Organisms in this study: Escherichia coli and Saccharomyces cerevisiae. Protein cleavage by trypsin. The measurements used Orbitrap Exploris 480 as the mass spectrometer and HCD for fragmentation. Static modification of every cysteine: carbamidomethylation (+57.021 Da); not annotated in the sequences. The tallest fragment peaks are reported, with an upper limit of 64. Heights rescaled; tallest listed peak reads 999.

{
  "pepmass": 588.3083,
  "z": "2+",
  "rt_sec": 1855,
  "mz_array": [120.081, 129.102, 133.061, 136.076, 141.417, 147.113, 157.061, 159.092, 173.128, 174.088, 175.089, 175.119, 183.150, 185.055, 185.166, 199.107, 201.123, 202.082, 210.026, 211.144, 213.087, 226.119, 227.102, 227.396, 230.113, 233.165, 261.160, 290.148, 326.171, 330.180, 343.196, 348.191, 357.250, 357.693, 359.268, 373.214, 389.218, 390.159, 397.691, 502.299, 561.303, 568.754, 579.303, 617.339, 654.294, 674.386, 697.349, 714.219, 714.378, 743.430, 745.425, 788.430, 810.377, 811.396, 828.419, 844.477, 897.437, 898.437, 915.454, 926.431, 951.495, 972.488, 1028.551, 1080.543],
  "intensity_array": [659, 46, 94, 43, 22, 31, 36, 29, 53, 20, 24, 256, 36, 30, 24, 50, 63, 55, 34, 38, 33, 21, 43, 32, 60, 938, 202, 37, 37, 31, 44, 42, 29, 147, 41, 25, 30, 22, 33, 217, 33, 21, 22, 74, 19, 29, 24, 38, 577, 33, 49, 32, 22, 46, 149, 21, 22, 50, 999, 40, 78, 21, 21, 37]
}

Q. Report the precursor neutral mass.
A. That works out to 1174.602 Da: (m/z − 1.00728) × 2.

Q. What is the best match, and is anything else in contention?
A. FISNPDLVDR
ID confidence: 99%

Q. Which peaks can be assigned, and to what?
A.
Imm-F: 120.081
IS-CO internal: 173.128
SN-CO internal: 174.088
y1: 175.119
IS internal: 201.123
SN internal: 202.082
PD internal: 213.087
a2: 233.165
b2: 261.160
y2: 290.148
PDL internal: 326.171
b3-H2O: 330.180
b3: 348.191
y6 2+: 357.693
y3: 389.218
y4: 502.299
parent-H2O 2+: 579.303
y6-NH3: 697.349
y6: 714.378
y7-NH3: 811.396
y7: 828.419
y8-H2O: 897.437
y8: 915.454

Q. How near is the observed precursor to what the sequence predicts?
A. The m/z should be 588.3064 in theory, so the error is +3.2 ppm.

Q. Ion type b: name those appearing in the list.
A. b2 and b3.